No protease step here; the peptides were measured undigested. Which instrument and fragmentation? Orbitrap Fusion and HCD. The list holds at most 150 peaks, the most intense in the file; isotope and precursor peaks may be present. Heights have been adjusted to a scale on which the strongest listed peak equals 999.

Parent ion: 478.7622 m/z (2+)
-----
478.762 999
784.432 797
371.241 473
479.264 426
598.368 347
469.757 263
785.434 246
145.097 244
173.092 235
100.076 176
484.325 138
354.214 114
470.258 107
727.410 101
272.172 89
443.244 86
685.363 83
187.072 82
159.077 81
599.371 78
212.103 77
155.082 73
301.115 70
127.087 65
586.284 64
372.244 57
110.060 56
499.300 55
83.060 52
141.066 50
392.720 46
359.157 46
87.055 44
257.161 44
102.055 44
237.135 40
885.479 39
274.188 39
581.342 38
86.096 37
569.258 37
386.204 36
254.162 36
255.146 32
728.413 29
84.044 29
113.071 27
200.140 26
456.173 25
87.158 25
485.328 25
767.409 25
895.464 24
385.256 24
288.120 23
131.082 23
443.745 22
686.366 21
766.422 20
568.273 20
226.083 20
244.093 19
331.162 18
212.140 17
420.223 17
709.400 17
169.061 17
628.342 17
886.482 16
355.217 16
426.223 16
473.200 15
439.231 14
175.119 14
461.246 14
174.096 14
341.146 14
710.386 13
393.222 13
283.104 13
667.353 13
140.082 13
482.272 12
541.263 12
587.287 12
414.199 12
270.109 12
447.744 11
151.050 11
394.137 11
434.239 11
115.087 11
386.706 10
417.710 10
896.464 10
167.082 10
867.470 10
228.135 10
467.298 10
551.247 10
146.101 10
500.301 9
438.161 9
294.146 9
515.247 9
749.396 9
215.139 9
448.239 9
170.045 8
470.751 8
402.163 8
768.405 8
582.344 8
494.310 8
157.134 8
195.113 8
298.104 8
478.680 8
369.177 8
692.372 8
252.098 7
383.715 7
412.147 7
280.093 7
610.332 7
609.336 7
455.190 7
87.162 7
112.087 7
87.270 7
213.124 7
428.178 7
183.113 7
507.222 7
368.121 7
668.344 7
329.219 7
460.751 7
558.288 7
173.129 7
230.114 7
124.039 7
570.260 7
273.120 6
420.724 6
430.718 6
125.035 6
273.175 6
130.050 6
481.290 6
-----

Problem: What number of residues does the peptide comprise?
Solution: It has 9 residues.

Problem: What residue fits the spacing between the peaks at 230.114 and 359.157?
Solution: The residue matching the gap of 129.043 is glutamate (E), residue mass 129.043.

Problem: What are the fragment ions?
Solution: {"274.188": "y2 +RV", "371.241": "y3 +P", "484.325": "y4 +L", "598.368": "y5 +N", "727.410": "y6 +E", "784.432": "y7 +G", "392.720": "y7²⁺", "885.479": "y8 +T", "443.244": "y8²⁺", "173.092": "b2 +AT", "230.114": "b3 +G", "359.157": "b4 +E", "473.200": "b5 +N", "586.284": "b6 +L", "420.223": "b8²⁺ +PR", "100.076": "y1-H2O", "257.161": "y2-NH3", "354.214": "y3-NH3", "467.298": "y4-NH3", "581.342": "y5-NH3", "709.400": "y6-H2O", "710.386": "y6-NH3", "766.422": "y7-H2O", "767.409": "y7-NH3", "383.715": "y7-H2O²⁺", "867.470": "y8-H2O", "434.239": "y8-H2O²⁺", "155.082": "b2-H2O", "212.103": "b3-H2O", "341.146": "b4-H2O", "455.190": "b5-H2O", "456.173": "b5-NH3", "568.273": "b6-H2O", "569.258": "b6-NH3", "145.097": "a2", "331.162": "a4", "558.288": "a6", "469.757": "p-H2O²⁺", "478.762": "p²⁺", "131.082": "int(TG-CO)", "141.066": "int(TG-H2O)", "159.077": "int(TG)", "169.061": "int(GE-H2O)", "187.072": "int(GE)", "200.140": "int(NL-CO)", "226.083": "int(EN-H2O)", "228.135": "int(NL)", "244.093": "int(EN)", "254.162": "int(PR)", "270.109": "int(TGE-H2O)", "283.104": "int(GEN-H2O)", "288.120": "int(TGE)", "301.115": "int(GEN)", "402.163": "int(TGEN)", "414.199": "int(GENL)", "481.290": "int(NLPR)", "84.044": "imm. E-H2O", "86.096": "imm. L/I", "87.055": "imm. N", "102.055": "imm. E", "112.087": "imm. R-NH3", "146.101": "a2 M+1", "174.096": "b2 M+1", "355.217": "y3-NH3 M+1", "372.244": "y3 M+1", "393.222": "y7²⁺ M+1", "420.724": "b8²⁺ M+1", "443.745": "y8²⁺ M+1", "470.258": "p-H2O²⁺ M+1", "479.264": "p²⁺ M+1", "485.328": "y4 M+1", "570.260": "b6-NH3 M+1", "582.344": "y5-NH3 M+1", "587.287": "b6 M+1", "599.371": "y5 M+1", "728.413": "y6 M+1", "785.434": "y7 M+1", "886.482": "y8 M+1"}

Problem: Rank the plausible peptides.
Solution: ATGENLPRV
Confidence in the match: almost certain, 99%

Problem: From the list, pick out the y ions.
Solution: y2, y3, y4, y5, y6, y7 and y8.

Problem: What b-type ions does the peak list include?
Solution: b2, b3, b4, b5, b6 and b8.

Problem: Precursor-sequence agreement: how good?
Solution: m/z calculated: 478.7616. Resulting error: +1.2 ppm.